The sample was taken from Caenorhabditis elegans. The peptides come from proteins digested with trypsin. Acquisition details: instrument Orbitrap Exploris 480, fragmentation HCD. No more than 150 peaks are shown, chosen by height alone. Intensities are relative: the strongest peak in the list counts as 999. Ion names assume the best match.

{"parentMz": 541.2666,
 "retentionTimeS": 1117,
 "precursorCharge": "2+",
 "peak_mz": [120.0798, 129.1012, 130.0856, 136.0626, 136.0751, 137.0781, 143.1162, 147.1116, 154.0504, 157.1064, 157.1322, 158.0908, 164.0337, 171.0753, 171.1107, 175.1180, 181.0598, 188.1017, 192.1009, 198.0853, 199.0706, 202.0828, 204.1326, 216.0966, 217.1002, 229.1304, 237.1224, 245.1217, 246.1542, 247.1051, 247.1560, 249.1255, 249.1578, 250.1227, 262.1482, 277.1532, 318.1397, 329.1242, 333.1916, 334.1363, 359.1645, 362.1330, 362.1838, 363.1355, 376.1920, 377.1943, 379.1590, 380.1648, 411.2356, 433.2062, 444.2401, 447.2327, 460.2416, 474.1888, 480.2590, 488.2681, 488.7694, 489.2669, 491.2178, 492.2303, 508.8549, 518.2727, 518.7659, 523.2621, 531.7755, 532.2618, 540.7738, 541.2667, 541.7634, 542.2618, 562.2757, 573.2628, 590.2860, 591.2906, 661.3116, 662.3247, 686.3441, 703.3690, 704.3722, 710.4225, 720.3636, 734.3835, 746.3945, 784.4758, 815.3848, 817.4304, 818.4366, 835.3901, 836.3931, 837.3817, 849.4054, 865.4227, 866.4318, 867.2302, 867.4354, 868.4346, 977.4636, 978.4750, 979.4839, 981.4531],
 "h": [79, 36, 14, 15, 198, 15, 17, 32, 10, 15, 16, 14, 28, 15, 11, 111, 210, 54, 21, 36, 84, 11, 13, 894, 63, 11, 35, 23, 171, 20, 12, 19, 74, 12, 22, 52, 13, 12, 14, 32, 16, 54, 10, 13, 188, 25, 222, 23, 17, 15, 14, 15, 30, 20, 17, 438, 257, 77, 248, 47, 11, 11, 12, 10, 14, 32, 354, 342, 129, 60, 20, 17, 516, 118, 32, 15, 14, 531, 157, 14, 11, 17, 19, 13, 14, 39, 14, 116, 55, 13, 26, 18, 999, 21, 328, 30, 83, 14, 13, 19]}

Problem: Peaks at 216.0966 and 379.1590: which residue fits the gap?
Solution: The residue matching the gap of 163.0624 is tyrosine (Y), residue mass 163.0633.

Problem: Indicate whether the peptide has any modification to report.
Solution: Negative.

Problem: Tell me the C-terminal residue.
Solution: Residue: arginine (R).

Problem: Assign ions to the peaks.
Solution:
136.0751  imm Y
137.0781  imm Y isotope
157.1064  y1-H2O
158.0908  y1-NH3
175.1180  y1
188.1017  a2
198.0853  b2-H2O
199.0706  b2-NH3
202.0828  NS internal
216.0966  b2
217.1002  b2 isotope
245.1217  y2-NH3
249.1578  YL-CO internal
262.1482  y2
277.1532  YL internal
359.1645  y3-NH3
362.1330  b3-NH3
363.1355  b3-NH3 isotope
376.1920  y3
377.1943  y3 isotope
379.1590  b3
380.1648  b3 isotope
474.1888  y4-NH3
491.2178  y4
532.2618  precursor-H2O++
541.2667  precursor++
541.7634  precursor++ isotope
542.2618  precursor++ 2nd isotope
573.2628  y5-NH3
590.2860  y5
591.2906  y5 isotope
686.3441  y6-NH3
703.3690  y6
704.3722  y6 isotope
849.4054  y7-NH3
866.4318  y7
867.4354  y7 isotope
868.4346  y7 2nd isotope
977.4636  y8-NH3
978.4750  y8-NH3 isotope
979.4839  y8-NH3 2nd isotope

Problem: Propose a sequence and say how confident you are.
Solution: SQYLVDNSR, probability 0.99